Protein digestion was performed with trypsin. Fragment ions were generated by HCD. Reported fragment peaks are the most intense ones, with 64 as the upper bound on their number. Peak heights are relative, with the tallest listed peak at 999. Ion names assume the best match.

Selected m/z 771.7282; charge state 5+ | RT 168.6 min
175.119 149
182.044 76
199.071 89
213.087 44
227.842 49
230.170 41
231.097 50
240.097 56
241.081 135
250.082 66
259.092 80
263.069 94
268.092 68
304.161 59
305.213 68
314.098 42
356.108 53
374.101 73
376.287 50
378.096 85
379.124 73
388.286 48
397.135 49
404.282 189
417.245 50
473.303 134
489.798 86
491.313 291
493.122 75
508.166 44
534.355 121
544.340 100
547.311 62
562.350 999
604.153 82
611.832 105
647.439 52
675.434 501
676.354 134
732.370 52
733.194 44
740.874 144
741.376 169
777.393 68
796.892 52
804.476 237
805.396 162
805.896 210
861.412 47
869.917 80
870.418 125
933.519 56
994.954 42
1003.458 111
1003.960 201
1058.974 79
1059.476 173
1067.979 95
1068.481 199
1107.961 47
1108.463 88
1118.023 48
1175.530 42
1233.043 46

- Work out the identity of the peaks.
  y1 (175.119) | internal-EE-CO (231.097) | internal-EE-H2O (241.081) | internal-EE (259.092) | internal-DM(+15.99) (263.069) | y2 (304.161) | intact tag (305.213) | a1 (376.287) | internal-DM(+15.99)D (378.096) | b1 (404.282) | y3 (417.245) | b2-H2O (473.303) | y5²⁺ (489.798) | b2 (491.313) | internal-DM(+15.99)DD (493.122) | a3 (534.355) | b3-H2O (544.340) | y6²⁺ (547.311) | b3 (562.350) | y7²⁺ (611.832) | a4 (647.439) | b4 (675.434) | y8²⁺ (676.354) | y9²⁺ (740.874) | y9²⁺ 13C (741.376) | b5 (804.476) | y10²⁺ (805.396) | y10²⁺ 13C (805.896) | y11²⁺ (869.917) | y11²⁺ 13C (870.418) | b6 (933.519)

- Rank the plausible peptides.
  (+304.21)-VSALEEDM(+15.99)DDVES(+79.97)S(+79.97)EEEEEEDEK(+304.21)LER, probability 0.99